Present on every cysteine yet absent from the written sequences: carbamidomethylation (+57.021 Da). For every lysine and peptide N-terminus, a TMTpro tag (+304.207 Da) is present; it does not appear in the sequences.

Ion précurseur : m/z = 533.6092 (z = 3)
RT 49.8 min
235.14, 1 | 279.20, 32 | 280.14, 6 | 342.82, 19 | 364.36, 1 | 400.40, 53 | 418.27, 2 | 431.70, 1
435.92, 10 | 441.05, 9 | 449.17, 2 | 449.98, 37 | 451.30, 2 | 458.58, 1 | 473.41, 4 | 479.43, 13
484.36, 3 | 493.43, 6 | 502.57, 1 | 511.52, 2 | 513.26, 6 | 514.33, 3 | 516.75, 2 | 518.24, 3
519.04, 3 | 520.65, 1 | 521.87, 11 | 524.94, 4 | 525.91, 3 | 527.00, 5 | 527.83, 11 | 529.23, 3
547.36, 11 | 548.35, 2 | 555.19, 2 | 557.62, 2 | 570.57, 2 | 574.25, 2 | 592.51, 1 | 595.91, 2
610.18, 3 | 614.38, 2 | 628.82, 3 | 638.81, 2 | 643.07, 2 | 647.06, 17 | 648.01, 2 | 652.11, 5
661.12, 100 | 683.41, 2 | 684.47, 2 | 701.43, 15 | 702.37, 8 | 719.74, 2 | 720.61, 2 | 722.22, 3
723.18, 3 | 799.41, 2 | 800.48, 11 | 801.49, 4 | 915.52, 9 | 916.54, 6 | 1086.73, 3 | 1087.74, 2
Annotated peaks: 279.20 y2 | 513.26 y4 | 614.38 y5 | 701.43 y6 | 800.48 y7 | 915.52 y8 | 527.00 y9++ | 547.36 b2 | 342.82 b3++ | 400.40 b4++ | 449.98 b5++ | 493.43 b6++ | 1086.73 b7 | 661.12 b9++ | 484.36 b6-H2O++ | 441.05 b5-H2O++ or b9+++ | 527.83 precursor-H2O+++ | 514.33 y4 isotope | 548.35 b2 isotope | 702.37 y6 isotope | 801.49 y7 isotope | 916.54 y8 isotope | 1087.74 b7 isotope
Proposed sequence: LEHDVSTPHPY
Assignment confidence: 99%
Chemical formula: C66[13C]7H108N16[15N]2O22 | Calculated mass: 1597.8061 Da | Mass error: -0.2 ppm | Cleavages seen: 7 of 10 | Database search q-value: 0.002 | Measured neutral mass: 1597.806 Da | Termini: one end was not made by the enzyme | Residues the ladder does not order: L1-E2, P8-H9, P10-Y11

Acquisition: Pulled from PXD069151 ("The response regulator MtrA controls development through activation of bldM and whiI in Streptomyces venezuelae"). The material is from Streptomyces venezuelae. Conditions of this sample: strain: NRRL B-65442; material: mycelium from agar colonies; time: 5 days; mixed channels: wild type and mtrA deletion, each on MYM agar and R2YE agar; genome: NZ_CP018074.1. The protein sample was treated with trypsin for digestion. How were the spectra acquired? On Orbitrap Eclipse, using CID. Fragment m/z values are accurate only to about 0.5.